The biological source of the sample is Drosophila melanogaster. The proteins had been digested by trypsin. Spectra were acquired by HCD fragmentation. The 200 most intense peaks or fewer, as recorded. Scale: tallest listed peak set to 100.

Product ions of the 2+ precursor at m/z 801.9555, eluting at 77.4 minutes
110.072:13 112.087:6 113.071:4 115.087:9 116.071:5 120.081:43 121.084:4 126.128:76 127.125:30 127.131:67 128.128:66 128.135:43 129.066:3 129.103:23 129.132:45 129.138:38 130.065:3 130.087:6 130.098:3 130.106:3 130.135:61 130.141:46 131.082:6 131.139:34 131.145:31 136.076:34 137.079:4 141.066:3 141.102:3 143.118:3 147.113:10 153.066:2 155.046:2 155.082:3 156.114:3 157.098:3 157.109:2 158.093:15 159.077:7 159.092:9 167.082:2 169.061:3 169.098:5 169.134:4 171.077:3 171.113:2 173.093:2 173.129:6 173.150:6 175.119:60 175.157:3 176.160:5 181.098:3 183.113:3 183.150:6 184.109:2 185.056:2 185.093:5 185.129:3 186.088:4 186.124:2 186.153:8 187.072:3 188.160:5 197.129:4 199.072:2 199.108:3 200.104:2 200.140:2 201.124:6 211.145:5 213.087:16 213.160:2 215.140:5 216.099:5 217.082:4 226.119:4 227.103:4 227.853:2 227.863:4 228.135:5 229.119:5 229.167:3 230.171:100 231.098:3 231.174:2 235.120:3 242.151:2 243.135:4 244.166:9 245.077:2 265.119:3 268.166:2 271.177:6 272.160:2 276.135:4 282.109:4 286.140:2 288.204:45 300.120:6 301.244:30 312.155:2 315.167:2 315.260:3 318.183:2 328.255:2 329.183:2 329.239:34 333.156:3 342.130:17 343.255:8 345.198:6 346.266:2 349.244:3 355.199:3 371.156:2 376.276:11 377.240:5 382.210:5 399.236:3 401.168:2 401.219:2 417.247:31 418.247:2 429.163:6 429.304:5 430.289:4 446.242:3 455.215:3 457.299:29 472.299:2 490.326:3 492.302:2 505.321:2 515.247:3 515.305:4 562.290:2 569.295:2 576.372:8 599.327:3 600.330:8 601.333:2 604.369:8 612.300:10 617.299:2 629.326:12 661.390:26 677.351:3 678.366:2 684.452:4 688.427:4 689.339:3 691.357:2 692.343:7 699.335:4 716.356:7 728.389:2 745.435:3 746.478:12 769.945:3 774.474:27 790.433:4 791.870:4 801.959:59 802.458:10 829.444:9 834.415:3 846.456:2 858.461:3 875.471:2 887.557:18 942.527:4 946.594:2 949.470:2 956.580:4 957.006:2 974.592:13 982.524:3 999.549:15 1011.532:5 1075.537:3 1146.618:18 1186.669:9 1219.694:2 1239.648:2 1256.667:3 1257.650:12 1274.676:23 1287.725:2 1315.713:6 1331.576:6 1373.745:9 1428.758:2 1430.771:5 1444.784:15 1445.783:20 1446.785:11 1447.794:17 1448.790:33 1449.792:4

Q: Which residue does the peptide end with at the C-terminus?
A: It is arginine (R).

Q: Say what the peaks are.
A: 175.12 is y1 +R | 288.20 is y2 +I | 417.25 is y3 +E | 629.33 is y5 +PD | 716.36 is y6 +S | 829.44 is y7 +L | 942.53 is y8 +I | 999.55 is y9 +G | 1146.62 is y10 +F | 1274.68 is y11 +Q | 329.24 is b1 +[TMT6plex]-V | 457.30 is b2 +Q | 604.37 is b3 +F | 661.39 is b4 +G | 774.47 is b5 +I | 887.56 is b6 +L | 974.59 is b7 +S | 1186.67 is b9 +PD | 1315.71 is b10 +E | 157.11 is y1-H2O | 158.09 is y1-NH3 | 271.18 is y2-NH3 | 399.24 is y3-H2O | 515.25 is y4-NH3 | 612.30 is y5-NH3 | 699.34 is y6-NH3 | 982.52 is y9-NH3 | 1256.67 is y11-H2O | 1257.65 is y11-NH3 | 956.58 is b7-H2O | 301.24 is a1 | 429.30 is a2 | 576.37 is a3 | 746.48 is a5 | 946.59 is a7 | 1287.73 is a10 | 801.96 is prec++ | 143.12 is int(GI-CO) | 157.10 is int(SP-CO) | 167.08 is int(SP-H2O) | 171.11 is int(GI) | 173.13 is int(LS-CO) | 183.11 is int(LS-H2O) | 185.09 is int(SP) | 201.12 is int(LS) | 213.09 is int(PD) | 215.14 is int(EI-CO) | 217.08 is int(DE-CO) | 243.14 is int(EI) | 245.08 is int(DE) | 276.14 is int(QF) | 282.11 is int(SPD-H2O) | 300.12 is int(SPD) | 318.18 is int(FGI) | 333.16 is int(QFG) | 342.13 is int(PDE) | 429.16 is int(SPDE) | 446.24 is int(QFGI) | 455.22 is int(PDEI) | 112.09 is immonium R-NH3 | 120.08 is immonium F | 230.17 is cleaved tag | 126.13 is tag reporter | 127.13 is tag reporter | 127.13 is tag reporter | 128.13 is tag reporter | 128.14 is tag reporter | 129.13 is tag reporter | 129.14 is tag reporter | 130.14 is tag reporter | 130.14 is tag reporter | 131.14 is tag reporter | 131.15 is tag reporter | 121.08 is immonium F iso1 | 231.17 is cleaved tag iso1 | 418.25 is y3 iso1 | 802.46 is prec++ iso1

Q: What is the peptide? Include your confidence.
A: [TMT6plex]-VQFGILSPDEIR (99%)

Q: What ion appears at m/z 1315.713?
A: The ion at m/z 1315.713 is b10, corresponding to the first 10 residues (VQFGILSPDE), charge 1+.

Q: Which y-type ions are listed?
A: y1, y2, y3, y5, y6, y7, y8, y9, y10 and y11.

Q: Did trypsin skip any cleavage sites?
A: Missed sites: 0.